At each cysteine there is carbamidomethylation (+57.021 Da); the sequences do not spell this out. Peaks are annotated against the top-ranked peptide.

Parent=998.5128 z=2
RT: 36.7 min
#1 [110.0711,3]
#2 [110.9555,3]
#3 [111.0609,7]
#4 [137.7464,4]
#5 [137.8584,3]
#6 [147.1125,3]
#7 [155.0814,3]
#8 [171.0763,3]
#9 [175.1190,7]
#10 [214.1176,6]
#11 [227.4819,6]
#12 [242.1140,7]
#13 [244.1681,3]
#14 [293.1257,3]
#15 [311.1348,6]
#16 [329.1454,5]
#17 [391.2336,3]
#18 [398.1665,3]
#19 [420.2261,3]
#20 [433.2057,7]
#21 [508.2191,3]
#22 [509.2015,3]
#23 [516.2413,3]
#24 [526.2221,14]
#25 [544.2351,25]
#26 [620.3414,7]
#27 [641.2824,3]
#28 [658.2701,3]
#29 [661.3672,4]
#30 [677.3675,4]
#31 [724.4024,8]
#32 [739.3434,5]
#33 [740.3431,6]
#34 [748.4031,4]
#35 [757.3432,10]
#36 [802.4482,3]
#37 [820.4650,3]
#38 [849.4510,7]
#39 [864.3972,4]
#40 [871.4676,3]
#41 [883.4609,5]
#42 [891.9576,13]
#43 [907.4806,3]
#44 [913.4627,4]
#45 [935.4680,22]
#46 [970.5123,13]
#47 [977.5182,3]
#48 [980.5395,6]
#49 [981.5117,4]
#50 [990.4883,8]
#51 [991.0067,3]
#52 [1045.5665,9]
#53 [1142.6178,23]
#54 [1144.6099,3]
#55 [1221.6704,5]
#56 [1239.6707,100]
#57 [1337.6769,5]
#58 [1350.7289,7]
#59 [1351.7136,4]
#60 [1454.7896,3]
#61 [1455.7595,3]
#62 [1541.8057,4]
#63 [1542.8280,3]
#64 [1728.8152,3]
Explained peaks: 147.1125 is y1 +K | 420.2261 is y3 +SW | 620.3414 is y5 +SL | 677.3675 is y6 +G | 748.4031 is y7 +A | 849.4510 is y8 +T | 1045.5665 is y10 +PV | 1142.6178 is y11 +P | 1239.6707 is y12 +P | 1454.7896 is y14 +SQ | 1541.8057 is y15 +S | 891.9576 is y18++ +PGS | 214.1176 is b2 +VN | 757.3432 is b8 | 1221.6704 is y12-H2O | 1350.7289 is y13-NH3 | 739.3434 is b8-H2O | 155.0814 is int. PG | 242.1140 is int. PGS | 329.1454 is int. PGSS | 391.2336 is int. PPPV | 544.2351 is int. PGSSSQ
Plausible peptides:
1. VNPGSSSQPPPVTAGSLSWK 99%
Modifications: none
Calculated monoisotopic mass: 1995.0062 Da
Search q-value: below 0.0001
Organism: Bos taurus
Neutral mass: 1995.011 Da
Residues the ladder does not order: V1-N2, P3-S5, S7-Q8, P11-V12, S16-L17, S18-W19

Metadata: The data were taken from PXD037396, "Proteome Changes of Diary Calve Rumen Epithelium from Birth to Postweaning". Material from Bos taurus was analysed. Sample details: strain: Holstein; material: rumen epithelium. The protease here was trypsin. Acquisition: HCD on Q Exactive HF.